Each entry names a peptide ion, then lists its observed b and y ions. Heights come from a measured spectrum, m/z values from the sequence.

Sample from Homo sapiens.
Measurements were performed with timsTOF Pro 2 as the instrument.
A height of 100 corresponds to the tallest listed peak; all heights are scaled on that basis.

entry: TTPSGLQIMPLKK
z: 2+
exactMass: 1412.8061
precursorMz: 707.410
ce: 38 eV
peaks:
275.208 / 59 y2
388.292 / 38 y3
485.345 / 100 y4
616.385 / 41 y5
729.469 / 22 y6
857.528 / 58 y7
970.612 / 26 y8
1027.633 / 32 y9
1114.665 / 45 y10
1211.718 / 42 y11
END

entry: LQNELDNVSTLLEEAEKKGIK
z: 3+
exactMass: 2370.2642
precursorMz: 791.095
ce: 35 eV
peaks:
242.150 / 75 b2
317.218 / 24 y3
356.193 / 35 b3
451.769 / 9 y8^2
485.235 / 71 b4
516.290 / 11 y9^2
572.832 / 39 y10^2
573.408 / 38 y5
598.320 / 34 b5
629.374 / 37 y11^2
679.898 / 22 y12^2
702.451 / 26 y6
723.414 / 20 y13^2
772.948 / 26 y14^2
773.488 / 18 y7
827.389 / 9 b7
829.970 / 32 y15^2
887.483 / 18 y16^2
902.531 / 26 y8
926.458 / 32 b8
944.025 / 49 y17^2
1008.547 / 34 y18^2
1031.573 / 9 y9
1065.568 / 100 y19^2
1129.597 / 21 y20^2
1144.657 / 19 y10
1257.741 / 29 y11
1445.821 / 20 y13
1658.932 / 8 y15
END

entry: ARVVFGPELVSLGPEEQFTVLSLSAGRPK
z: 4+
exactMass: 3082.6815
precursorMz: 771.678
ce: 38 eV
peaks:
315.690 / 6 b6^2
364.216 / 7 b7^2
408.240 / 45 y8^2
426.282 / 33 b4
428.737 / 100 b8^2
457.288 / 23 y4
464.782 / 36 y9^2
485.279 / 36 b9^2
528.325 / 25 y5
534.814 / 6 b10^2
573.351 / 33 b5
578.330 / 14 b11^2
615.357 / 17 y6
630.372 / 33 b6
728.441 / 17 y7
815.473 / 18 y8
856.468 / 55 b8
879.973 / 50 y16^2
908.484 / 7 y17^2
928.557 / 23 y9
965.026 / 12 y18^2
969.552 / 11 b9
1008.542 / 27 y19^2
1068.620 / 15 b10
1128.674 / 8 y11
1227.666 / 19 y23^2
1268.736 / 6 b12
1275.742 / 12 y12
1325.758 / 12 b13
END